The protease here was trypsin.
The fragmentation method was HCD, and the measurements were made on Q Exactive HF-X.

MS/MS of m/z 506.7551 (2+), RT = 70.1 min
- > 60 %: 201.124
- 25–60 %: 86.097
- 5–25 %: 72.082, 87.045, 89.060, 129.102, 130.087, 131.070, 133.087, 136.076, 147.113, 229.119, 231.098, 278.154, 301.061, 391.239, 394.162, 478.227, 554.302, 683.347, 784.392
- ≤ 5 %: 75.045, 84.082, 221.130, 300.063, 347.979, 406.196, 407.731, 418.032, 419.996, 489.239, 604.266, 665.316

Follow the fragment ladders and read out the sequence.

The neutral mass is 1011.496 Da for the 2+ precursor at m/z 506.7551.

Series: y; read from: C-terminus; start: water plus a proton (19.018):
y1 147.113: +128.095 = K
y2 278.154: +131.041 = M
y3 391.239: +113.085 = L/I
y4 554.302: +163.063 = Y
y5 683.347: +129.045 = E
y6 784.392: +101.045 = T
Beyond the last y ion, up to the whole peptide (MH+): 228.11 = possibly D + L/I, or E + V, or M + P

That gives {228.11}TEYLMK; these steps do not settle the rest. Read L as L or I.

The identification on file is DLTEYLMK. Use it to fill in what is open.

228.11: DL, 228.111 by calculation
Calculated mass 1011.495 Da; observed 1011.496 Da.

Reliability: almost certain
Peak labels: 84.082 [K-NH3 immonium], 86.097 [L/I immonium], 129.102 [y_1-H2O], 130.087 [y_1-NH3], 136.076 [Y immonium], 147.113 [y_1], 201.124 [a_2], 229.119 [b_2], 231.098 [internal TE], 278.154 [y_2], 391.239 [y_3], 394.162 [internal TEY], 406.196 [internal EYL], 554.302 [y_4], 604.266 [b_5-H2O], 683.347 [y_5], 784.392 [y_6]